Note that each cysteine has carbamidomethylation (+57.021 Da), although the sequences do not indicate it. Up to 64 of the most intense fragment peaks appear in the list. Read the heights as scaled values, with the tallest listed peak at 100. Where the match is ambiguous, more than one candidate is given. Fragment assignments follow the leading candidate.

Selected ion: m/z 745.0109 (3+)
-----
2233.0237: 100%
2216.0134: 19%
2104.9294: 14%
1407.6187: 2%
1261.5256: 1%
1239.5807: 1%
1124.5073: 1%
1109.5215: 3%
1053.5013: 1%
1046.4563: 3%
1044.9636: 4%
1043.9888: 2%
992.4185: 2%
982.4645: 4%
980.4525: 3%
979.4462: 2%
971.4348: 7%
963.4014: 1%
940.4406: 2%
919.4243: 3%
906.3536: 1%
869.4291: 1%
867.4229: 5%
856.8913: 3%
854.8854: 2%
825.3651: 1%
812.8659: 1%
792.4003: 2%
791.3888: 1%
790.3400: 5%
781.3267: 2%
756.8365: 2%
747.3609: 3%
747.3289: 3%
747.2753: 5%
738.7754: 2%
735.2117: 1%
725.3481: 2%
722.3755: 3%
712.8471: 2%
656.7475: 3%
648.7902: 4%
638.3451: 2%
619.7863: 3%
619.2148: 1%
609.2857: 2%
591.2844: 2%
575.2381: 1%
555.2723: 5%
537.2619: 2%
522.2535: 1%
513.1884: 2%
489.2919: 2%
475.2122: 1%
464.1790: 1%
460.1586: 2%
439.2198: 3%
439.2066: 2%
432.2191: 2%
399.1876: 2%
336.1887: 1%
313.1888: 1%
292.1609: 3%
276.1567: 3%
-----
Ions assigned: 276.16 (y2 +EK), 439.22 (y3 +Y), 638.35 (y5 +AK), 867.42 (y7 +ND), 1109.52 (y9 +QN), 555.27 (y9++), 619.79 (y10++ +E), 812.87 (y14++), 971.43 (y17++ +TES), 2104.93 (y18 +Y), 292.16 (b2 +KY), 522.25 (b4 +TE), 609.29 (b5 +S), 722.38 (b6 +I), 1124.51 (b10), 979.45 (b17++), 1407.62 (y12-NH3), 747.33 (y13-H2O++), 591.28 (b5-H2O), 791.39 (b7-H2O), 825.37 (b15-NH3++), 2233.02 (precursor)
Putative peptide: KYTESISEGEQNNDAKYEK (99%)
Modified residues: none
Molecular formula: C94H145N25O38
Mass error: -3.3 ppm
Share of listed intensity explained: 61%
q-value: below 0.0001
Residues whose order the peaks leave open: T3-E4, S7-G9, Q11-N12, N13-D14, A15-K16, E18-K19

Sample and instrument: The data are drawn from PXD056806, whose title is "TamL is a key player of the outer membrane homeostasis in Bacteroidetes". In terms of species, the sample is from Flavobacterium johnsoniae. Experimental condition: medium: CYE medium. The protease used was trypsin. Instrument = timsTOF Pro.